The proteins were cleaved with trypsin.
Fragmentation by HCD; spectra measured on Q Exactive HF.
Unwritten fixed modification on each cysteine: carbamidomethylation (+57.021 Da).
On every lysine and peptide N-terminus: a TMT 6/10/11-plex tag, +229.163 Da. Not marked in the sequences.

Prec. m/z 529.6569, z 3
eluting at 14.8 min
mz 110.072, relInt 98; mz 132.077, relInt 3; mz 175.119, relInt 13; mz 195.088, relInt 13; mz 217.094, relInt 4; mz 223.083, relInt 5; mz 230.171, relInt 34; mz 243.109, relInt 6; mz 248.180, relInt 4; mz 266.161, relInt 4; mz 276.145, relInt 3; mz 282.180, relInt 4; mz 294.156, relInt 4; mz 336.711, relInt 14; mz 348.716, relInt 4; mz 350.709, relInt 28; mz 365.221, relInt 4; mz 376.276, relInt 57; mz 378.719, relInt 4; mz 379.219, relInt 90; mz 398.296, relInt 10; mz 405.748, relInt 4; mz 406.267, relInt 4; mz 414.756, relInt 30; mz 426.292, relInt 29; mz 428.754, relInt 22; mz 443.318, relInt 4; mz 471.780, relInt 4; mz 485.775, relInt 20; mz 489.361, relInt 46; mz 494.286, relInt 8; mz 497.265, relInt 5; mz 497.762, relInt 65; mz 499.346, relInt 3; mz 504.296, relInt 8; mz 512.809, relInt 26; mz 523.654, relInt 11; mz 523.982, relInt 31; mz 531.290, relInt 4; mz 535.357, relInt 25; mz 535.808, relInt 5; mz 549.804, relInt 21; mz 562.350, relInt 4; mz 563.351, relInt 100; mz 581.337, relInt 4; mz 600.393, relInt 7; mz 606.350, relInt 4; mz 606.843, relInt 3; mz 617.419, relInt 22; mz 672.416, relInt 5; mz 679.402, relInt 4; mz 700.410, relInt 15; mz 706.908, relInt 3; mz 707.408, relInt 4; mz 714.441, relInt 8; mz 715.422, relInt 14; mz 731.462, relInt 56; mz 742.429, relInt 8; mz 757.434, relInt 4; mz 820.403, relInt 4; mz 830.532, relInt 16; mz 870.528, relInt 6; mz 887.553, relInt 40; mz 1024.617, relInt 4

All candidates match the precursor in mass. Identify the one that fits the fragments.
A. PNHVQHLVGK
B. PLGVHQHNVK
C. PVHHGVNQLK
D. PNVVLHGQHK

Selected: C, PVHHGVNQLK. Matches (b and y ions) = 2 for A, 2 for B, 20 for C and 2 for D.

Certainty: secure, 99%
Annotation:
ion	m/z
y1	376.276
y2	489.361
y3	617.419
y4	731.462
y5	830.532
y6	887.553
y7	1024.617
y7++	512.809
y8++	581.337
b2	426.292
b3	563.351
b3++	282.180
b4	700.410
b4++	350.709
b5	757.434
b5++	379.219
b6++	428.754
b7++	485.775
b8++	549.804
b9++	606.350
y3-NH3	600.393
y4-NH3	714.441
y6-NH3	870.528
y7-NH3++	504.296
a2	398.296
a3	535.357
a4	672.416
prec-H2O+++	523.654
prec-NH3+++	523.982
internal HG	195.088
internal NQ	243.109
internal HGV	294.156
imm. H	110.072
tag ion	230.171